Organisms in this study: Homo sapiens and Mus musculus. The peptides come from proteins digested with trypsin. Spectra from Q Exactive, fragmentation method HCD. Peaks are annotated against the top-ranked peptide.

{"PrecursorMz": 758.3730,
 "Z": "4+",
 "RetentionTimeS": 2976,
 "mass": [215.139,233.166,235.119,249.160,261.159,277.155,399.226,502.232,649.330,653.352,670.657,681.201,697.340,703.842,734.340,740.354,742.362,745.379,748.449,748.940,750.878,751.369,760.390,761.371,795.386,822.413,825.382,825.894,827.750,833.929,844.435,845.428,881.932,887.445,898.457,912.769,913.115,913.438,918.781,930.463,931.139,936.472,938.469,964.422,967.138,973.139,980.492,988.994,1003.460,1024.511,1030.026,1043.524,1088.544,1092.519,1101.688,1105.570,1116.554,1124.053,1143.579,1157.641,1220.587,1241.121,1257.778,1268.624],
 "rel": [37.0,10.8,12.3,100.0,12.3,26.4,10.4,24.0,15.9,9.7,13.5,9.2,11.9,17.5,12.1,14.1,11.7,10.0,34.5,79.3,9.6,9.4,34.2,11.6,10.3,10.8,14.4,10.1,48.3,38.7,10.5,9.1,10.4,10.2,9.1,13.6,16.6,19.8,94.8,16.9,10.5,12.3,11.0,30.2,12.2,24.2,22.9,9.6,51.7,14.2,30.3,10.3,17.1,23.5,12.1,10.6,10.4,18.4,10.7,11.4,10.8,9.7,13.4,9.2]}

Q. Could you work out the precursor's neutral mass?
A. 3029.463 Da, obtained as 4 × (m/z − 1.00728).

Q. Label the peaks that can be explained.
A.
TL internal 215.139
PH internal 235.119
a2 249.160
b2 277.155
y14++ 703.842
y8 734.340
y23+++ 795.386
y16++ 825.382
y24+++ 827.750
y17++ 881.932
y27+++ 918.781
y18++ 938.469
y10 964.422
y28+++ 973.139
y19-NH3++ 980.492
y19++ 988.994
y20++ 1024.511
y21++ 1088.544
y11 1092.519
y22++ 1124.053
y12 1220.587
y24++ 1241.121
b12 1268.624

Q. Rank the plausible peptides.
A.
1) LYSGEPHAQATLLQDSVQKTEEESGGGAK [high, 99%]

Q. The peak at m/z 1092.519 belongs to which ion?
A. The ion observed at m/z 1092.519 is y11. It represents the last 11 residues (KTEEESGGGAK), charge 1+.

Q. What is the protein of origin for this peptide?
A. NAC-alpha domain-containing protein 1 (NACAD, O15069, Homo sapiens), residues 404 to 432.